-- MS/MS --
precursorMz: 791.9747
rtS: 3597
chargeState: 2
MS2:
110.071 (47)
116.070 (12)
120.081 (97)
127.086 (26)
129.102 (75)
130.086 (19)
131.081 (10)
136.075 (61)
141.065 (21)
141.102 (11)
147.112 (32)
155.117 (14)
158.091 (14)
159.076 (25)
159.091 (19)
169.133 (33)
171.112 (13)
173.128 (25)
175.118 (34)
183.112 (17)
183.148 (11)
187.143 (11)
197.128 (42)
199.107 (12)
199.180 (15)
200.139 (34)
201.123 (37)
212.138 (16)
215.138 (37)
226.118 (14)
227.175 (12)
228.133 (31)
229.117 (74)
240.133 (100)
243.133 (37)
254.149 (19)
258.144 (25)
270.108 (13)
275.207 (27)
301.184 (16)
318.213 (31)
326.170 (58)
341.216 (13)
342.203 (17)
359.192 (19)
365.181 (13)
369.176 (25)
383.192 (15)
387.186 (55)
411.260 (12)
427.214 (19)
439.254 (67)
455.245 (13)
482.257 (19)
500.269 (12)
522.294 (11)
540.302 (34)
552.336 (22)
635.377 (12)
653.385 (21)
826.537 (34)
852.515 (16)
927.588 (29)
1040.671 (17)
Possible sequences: not identified

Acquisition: Proteins were subjected to digestion with trypsin. These are HCD spectra.